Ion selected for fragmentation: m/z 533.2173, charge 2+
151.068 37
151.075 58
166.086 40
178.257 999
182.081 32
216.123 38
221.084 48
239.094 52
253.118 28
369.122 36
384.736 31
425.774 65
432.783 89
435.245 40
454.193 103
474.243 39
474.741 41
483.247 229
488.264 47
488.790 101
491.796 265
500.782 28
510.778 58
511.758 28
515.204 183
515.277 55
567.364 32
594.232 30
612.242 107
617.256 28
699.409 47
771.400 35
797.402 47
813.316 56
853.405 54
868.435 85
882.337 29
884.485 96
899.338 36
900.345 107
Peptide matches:
- YGGGGGYGGSSF (probable)
Chemical formula: C47H60N12O17
Monoisotopic mass: 1064.4199 Da
Explained intensity: 15%
Bonds covered: 4 of 11
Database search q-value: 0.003
From protein: Heterogeneous nuclear ribonucleoprotein A0 (HNRNPA0, Q13151)
Species: Homo sapiens
Neutral mass: 1064.420 Da
Residues the ladder does not order: Y1-G6, G8-S10
Annotation:
151.068 37 ?
151.075 58 ?
166.086 40 y1
178.257 999 ?
182.081 32 ?
216.123 38 ?
221.084 48 ?
239.094 52 ?
253.118 28 y2
369.122 36 ?
384.736 31 ?
425.774 65 ?
432.783 89 ?
435.245 40 ?
454.193 103 y5
474.243 39 ?
474.741 41 ?
483.247 229 ?
488.264 47 ?
488.790 101 ?
491.796 265 ?
500.782 28 ?
510.778 58 ?
511.758 28 ?
515.204 183 ?
515.277 55 ?
567.364 32 ?
594.232 30 b7-H2O
612.242 107 b7
617.256 28 y6
699.409 47 ?
771.400 35 ?
797.402 47 ?
813.316 56 b10
853.405 54 ?
868.435 85 ?
882.337 29 b11-H2O
884.485 96 ?
899.338 36 ?
900.345 107 b11

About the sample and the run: Taxonomy: Homo sapiens. The sample: material: brain tumor tissue; clinical group: medulloblastoma; extract: HLA class I immunoprecipitation (W6/32). No protease was used to prepare these peptides. Acquisition details: instrument Orbitrap Fusion Lumos, fragmentation CID.